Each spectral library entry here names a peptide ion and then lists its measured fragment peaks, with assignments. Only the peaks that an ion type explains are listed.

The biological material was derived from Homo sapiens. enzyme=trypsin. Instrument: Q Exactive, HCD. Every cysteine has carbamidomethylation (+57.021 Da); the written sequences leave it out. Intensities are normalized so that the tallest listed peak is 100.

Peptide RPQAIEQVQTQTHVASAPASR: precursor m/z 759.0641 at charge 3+
(110.071, 100) "immonium H"
(112.086, 6) "immonium R-NH3"
(141.101, 7) "int AP-CO"
(157.108, 5) "y1-H2O"
(158.092, 7) "y1-NH3"
(169.096, 8) "int AP"
(175.118, 23) "y1"
(212.102, 9) "int QT-H2O"
(230.113, 7) "int QT"
(237.134, 13) "b2-NH3"
(239.113, 10) "int TH"
(245.124, 6) "y2-NH3"
(256.130, 5) "int SAP"
(338.181, 5) "int THV"
(412.223, 8) "b7²⁺"
(413.213, 16) "y4-NH3"
(430.240, 18) "y4"
(448.238, 11) "y9²⁺"
(453.254, 8) "b4"
(501.271, 7) "y5"
(566.339, 13) "b5"
(588.307, 21) "y6"
(659.344, 71) "y7"
(667.390, 7) "a6"
(695.380, 25) "b6"
(750.393, 5) "b13-H2O²⁺"
(753.066, 10) "precursor-H2O³⁺"
(753.396, 22) "precursor-NH3³⁺"
(795.440, 10) "a7"
(808.924, 10) "b14²⁺"
(823.439, 31) "b7"
(844.450, 5) "b15²⁺"
(894.510, 19) "a8"
(922.506, 20) "b8"
(996.517, 17) "y10"
(1033.538, 5) "b9-NH3"
(1050.566, 14) "b9"
(1124.585, 8) "y11"
(1151.614, 7) "b10"
(1225.620, 7) "y12"
(1279.669, 6) "b11"
(1352.724, 8) "a12"
(1362.717, 6) "b12-H2O"
(1363.701, 5) "b12-NH3"
(1380.721, 11) "b12"
Match confidence: firm, 99%